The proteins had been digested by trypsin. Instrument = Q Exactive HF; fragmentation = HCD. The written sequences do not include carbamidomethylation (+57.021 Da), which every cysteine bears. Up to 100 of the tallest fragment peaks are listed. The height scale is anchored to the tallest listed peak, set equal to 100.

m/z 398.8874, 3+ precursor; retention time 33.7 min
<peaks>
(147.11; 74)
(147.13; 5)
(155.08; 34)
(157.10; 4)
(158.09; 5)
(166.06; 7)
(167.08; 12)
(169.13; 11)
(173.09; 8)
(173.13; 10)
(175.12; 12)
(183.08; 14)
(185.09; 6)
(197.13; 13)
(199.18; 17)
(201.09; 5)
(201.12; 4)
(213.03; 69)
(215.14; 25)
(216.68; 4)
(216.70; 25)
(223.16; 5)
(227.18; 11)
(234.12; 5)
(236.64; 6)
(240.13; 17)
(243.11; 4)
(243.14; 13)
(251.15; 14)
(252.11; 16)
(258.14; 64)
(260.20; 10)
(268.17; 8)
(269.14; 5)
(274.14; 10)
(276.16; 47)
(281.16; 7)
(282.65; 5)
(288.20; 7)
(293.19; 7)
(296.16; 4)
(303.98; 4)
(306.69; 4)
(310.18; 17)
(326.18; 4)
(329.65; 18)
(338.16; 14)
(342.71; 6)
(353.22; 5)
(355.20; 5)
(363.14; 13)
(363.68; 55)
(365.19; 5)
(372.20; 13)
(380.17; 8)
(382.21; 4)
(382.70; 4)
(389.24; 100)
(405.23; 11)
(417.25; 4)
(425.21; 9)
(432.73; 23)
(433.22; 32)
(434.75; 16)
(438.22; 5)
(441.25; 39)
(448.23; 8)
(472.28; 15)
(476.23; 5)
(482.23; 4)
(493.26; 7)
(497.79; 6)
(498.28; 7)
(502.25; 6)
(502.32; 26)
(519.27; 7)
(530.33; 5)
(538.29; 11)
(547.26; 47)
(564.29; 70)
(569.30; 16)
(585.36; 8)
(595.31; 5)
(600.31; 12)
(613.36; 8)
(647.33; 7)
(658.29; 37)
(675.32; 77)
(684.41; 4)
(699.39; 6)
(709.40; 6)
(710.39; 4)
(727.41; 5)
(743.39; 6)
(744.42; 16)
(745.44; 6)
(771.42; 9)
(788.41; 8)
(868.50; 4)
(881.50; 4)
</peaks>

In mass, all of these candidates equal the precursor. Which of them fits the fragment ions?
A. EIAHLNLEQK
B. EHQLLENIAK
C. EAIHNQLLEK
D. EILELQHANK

C, that is, EAIHNQLLEK.

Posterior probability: 0.99
Assigned peaks: {"147.11": "y1", "276.16": "y2", "389.24": "y3", "502.32": "y4", "744.42": "y6", "441.25": "y7 2+", "497.79": "y8 2+", "201.09": "b2", "258.14": "y2-H2O", "306.69": "y5-H2O 2+", "432.73": "y7-NH3 2+", "183.08": "b2-H2O", "296.16": "b3-H2O", "433.22": "b4-H2O", "547.26": "b5-H2O", "274.14": "b5-H2O 2+", "675.32": "b6-H2O", "338.16": "b6-H2O 2+", "173.09": "a2", "199.18": "int. LL-CO", "215.14": "int. LE-CO", "223.16": "int. IH-CO", "227.18": "int. LL", "243.11": "int. NQ", "243.14": "int. LE", "251.15": "int. IH", "252.11": "int. HN", "365.19": "int. IHN", "380.17": "int. HNQ", "493.26": "int. IHNQ"}